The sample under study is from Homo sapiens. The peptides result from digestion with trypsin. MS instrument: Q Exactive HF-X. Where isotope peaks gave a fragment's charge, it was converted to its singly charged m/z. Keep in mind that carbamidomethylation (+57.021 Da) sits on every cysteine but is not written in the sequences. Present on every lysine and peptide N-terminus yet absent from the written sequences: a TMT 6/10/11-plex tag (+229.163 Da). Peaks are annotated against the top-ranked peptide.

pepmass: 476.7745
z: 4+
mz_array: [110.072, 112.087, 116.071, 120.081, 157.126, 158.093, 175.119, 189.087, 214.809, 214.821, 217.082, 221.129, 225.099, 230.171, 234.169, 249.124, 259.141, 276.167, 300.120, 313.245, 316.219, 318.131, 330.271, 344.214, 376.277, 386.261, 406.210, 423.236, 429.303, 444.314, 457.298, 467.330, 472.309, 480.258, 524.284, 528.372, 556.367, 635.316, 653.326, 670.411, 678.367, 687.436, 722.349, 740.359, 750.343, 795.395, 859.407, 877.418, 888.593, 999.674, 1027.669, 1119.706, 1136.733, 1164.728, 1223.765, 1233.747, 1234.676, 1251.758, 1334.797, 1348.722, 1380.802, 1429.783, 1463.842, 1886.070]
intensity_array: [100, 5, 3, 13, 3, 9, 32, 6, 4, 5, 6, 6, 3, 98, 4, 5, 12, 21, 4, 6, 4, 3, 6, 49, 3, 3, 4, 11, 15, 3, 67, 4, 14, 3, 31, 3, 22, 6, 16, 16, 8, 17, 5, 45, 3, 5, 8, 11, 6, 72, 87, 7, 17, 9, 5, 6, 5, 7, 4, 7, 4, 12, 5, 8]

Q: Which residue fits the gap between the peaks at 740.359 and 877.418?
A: Peak-to-peak difference 137.059; matches histidine (H), residue mass 137.059.

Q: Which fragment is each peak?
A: y1 +R 175.119; y2 +T 276.167; y3 +F 423.236; y4 +T 524.284; y5 +E 653.326; y6 +S 740.359; y7 +H 877.418; y8 +K 1234.676; y9 +N 1348.722; b1 +N 344.214; b2 +L 457.298; b3 +V 556.367; b4 +N 670.411; b5 +K 1027.669; b6 +H 1164.728; b7 +S 1251.758; b8 +E 1380.802; y1-NH3 158.093; y2-NH3 259.141; y3-NH3 406.210; y5-H2O 635.316; y6-H2O 722.349; y7-H2O 859.407; y10-H2O 1429.783; b7-H2O 1233.747; b9-H2O 1463.842; a1 316.219; a2 429.303; a3 528.372; a5 999.674; a6 1136.733; a7 1223.765; internal SE-CO 189.087; internal SE 217.082; internal TF-CO 221.129; internal HS 225.099; internal TF 249.124; internal SET-H2O 300.120; internal SET 318.131; internal NK-CO 444.314; internal NK 472.309; immonium H 110.072; immonium R-NH3 112.087; immonium F 120.081; tag ion 230.171

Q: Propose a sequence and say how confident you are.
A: NLVNKHSETFTR, confident, 99%

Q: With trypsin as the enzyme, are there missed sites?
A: Missed sites: 1, after K5.

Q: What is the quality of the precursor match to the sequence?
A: A theoretical m/z of 476.7743 puts the error at +0.4 ppm.